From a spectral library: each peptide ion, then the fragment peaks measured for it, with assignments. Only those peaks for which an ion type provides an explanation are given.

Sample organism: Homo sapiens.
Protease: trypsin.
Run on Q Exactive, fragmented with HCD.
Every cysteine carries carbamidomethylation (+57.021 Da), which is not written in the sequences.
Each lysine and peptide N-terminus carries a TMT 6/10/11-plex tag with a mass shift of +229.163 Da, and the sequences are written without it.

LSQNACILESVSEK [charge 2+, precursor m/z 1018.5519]
(230.170 | 999) = intact tag; (315.259 | 222) = a1; (343.254 | 344) = b1; (376.275 | 410) = y1; (430.285 | 230) = b2; (505.317 | 165) = y2; (530.349 | 79) = a3; (558.344 | 98) = b3;
(592.350 | 353) = y3; (644.394 | 83) = a4; (672.387 | 194) = b4; (691.417 | 92) = y4; (743.423 | 132) = b5; (778.449 | 296) = y5; (875.459 | 147) = a6; (903.451 | 335) = b6;
(907.494 | 151) = y6; (1009.546 | 43) = parent-H2O^2; (1010.044 | 166) = parent-NH3^2; (1016.536 | 280) = b7; (1020.575 | 254) = y7; (1133.663 | 45) = y8; (1258.664 | 184) = b9; (1293.690 | 77) = y9;
(1345.704 | 109) = b10; (1364.722 | 74) = y10; (1478.770 | 101) = y11; (1693.865 | 96) = y13
Estimated confidence: 90%

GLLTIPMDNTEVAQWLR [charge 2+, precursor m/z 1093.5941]
(175.119 | 131) = y1; (230.170 | 243) = intact tag; (259.197 | 48) = a1; (287.192 | 292) = b1; (344.128 | 54) = internal PMD; (372.281 | 363) = a2; (400.276 | 595) = b2; (457.257 | 39) = y3-NH3;
(474.281 | 49) = y3; (485.365 | 126) = a3; (513.360 | 545) = b3; (586.413 | 112) = a4; (596.398 | 310) = b4-H2O; (614.408 | 999) = b4; (673.379 | 59) = y5; (688.261 | 87) = internal PMDNTE;
(699.496 | 157) = a5; (709.481 | 148) = b5-H2O; (727.492 | 435) = b5; (772.449 | 135) = y6; (1002.534 | 52) = y8; (1070.612 | 68) = b8; (1099.553 | 61) = y9-NH3; (1116.581 | 426) = y9;
(1231.605 | 75) = y10; (1362.645 | 52) = y11; (1441.690 | 43) = y12-H2O; (1442.673 | 51) = y12-NH3; (1459.701 | 932) = y12; (1572.780 | 145) = y13; (1673.832 | 161) = y14; (1786.918 | 114) = y15
Estimated confidence: 99%